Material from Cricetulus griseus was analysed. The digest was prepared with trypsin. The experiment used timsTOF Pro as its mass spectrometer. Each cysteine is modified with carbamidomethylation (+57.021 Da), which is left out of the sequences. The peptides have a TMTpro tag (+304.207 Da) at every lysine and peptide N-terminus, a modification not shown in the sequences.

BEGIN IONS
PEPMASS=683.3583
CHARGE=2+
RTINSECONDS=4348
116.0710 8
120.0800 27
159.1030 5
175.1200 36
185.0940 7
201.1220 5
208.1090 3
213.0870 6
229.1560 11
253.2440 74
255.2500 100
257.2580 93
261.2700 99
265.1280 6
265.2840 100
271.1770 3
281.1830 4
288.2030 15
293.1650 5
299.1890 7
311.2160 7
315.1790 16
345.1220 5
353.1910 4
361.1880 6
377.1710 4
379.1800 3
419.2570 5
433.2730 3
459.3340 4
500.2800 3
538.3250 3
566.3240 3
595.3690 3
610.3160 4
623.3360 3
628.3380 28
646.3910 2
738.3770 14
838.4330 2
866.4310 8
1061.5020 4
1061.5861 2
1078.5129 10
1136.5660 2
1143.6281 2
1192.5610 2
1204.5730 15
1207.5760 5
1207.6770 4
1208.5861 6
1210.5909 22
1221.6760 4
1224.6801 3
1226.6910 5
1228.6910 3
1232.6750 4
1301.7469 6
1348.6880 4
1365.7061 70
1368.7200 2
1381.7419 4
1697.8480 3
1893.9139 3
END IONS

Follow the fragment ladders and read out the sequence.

A precursor at m/z 683.3583 with charge 2+ means a neutral mass of 1364.702 Da.

The y-ion series, read from the C-terminus, with a start of 19.018 (water plus a proton):
y1 175.1200: +156.1022 = R
y2 288.2030: +113.0830 = L/I
y4 500.2800: +212.0770 = a gap that fits D + P (order open)
y5 628.3380: +128.0580 = Q
Delta mass, final y ion to intact peptide (MH+): 737.37 = residues not identified by this step

The b ions, taken from the N-terminus, build up from a proton (1.007):
b1 419.2570: +418.2497 = N with the terminal +304.21
b2 566.3240: +147.0670 = F
b3 623.3360: +57.0120 = G
b4 738.3770: +115.0410 = D
b5 866.4310: +128.0540 = Q
b7 1078.5129: +212.0819 = a gap that fits D + P (order open)
End of the b ladder to MH+ - H2O: 269.19 = a gap that fits L/I + R (order open)

These steps get as far as NFGDQ<212.0819>LR, leaving the gaps open. L stands for leucine or isoleucine, which have the same mass.

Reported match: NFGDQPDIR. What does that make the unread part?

PD accounts for the 212.0819 gap (calc. 212.080).
Calculated mass 1364.701 Da; observed 1364.702 Da.

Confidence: very high
Annotated peaks: 120.08: immonium F, 175.12: y1, 271.18: y2-NH3, 288.20: y2, 419.26: b1, 500.28: y4, 538.33: a2, 566.32: b2, 623.34: b3, 628.34: y5, 738.38: b4, 838.43: a5, 866.43: b5, 1061.50: b7-NH3, 1078.51: b7, 1365.71: precursor